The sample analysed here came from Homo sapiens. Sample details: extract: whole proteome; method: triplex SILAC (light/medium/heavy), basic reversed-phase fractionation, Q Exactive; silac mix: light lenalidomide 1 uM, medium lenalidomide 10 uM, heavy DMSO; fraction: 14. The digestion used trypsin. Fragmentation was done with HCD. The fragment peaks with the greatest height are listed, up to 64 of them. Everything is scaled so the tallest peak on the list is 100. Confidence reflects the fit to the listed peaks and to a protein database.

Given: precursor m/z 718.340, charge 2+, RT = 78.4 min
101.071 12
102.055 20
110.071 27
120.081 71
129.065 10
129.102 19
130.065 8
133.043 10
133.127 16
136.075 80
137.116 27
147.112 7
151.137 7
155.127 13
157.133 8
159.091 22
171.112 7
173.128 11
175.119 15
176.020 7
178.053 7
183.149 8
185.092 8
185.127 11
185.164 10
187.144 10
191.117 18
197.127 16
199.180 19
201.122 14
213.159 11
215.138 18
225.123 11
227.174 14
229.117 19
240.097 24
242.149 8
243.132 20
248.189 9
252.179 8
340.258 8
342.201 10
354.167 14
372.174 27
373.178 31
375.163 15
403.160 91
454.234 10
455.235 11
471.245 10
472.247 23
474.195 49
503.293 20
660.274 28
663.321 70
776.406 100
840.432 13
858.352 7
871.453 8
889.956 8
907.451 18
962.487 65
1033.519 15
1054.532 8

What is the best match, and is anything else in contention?
(pyro)-QQYAWLC(cam)SQLR, near certain, 99%

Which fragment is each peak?
175.119 -> y1; 503.293 -> y4; 663.321 -> y5; 776.406 -> y6; 962.487 -> y7; 1033.519 -> y8; 240.097 -> b2; 403.160 -> b3; 474.195 -> b4; 660.274 -> b5; 375.163 -> a3; 242.149 -> int(QL); 101.071 -> Q immonium; 133.043 -> C(cam) immonium; 136.075 -> Y immonium; 159.091 -> W immonium